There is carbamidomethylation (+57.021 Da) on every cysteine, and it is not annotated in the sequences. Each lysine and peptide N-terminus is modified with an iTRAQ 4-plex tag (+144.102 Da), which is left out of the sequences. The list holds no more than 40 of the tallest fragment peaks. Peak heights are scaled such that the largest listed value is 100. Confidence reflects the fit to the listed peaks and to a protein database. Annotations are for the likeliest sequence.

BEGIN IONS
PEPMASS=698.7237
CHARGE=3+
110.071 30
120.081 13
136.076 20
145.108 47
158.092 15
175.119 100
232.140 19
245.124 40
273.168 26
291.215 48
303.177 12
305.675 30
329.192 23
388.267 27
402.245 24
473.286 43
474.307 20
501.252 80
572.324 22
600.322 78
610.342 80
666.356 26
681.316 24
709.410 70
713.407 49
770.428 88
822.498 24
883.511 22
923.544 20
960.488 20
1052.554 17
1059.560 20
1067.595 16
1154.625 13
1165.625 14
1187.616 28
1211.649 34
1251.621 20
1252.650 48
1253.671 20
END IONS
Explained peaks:
- y1, 175.119
- y2, 303.177
- y3, 402.245
- y4, 473.286
- y5, 610.342
- y5++, 305.675
- y6, 709.410
- y7, 822.498
- y8, 923.544
- y10, 1067.595
- y11, 1154.625
- y12, 1211.649
- b3, 501.252
- b4, 600.322
- b5, 713.407
- b6, 770.428
- b7, 883.511
- y1-NH3, 158.092
- a4, 572.324
- imm(H), 110.071
- tag ion, 145.108
Sequence: NNQVLGIGSGSTIVHAVQR
Assignment confidence: 99%
Runners-up: none found
Modified residues: only the fixed ones
Elemental formula: C86[13C]3H152N29[15N]O28
Calculated mass: 2093.1463 Da
Mass error: +1.4 ppm
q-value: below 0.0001
Neutral mass: 2093.149 Da

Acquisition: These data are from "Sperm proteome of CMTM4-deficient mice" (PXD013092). Organism: Mus musculus. Conditions of this sample: material: sperm; itraq mix: Cmtm4 knockout and wild type. Proteolysis: trypsin. Data were collected on Q Exactive.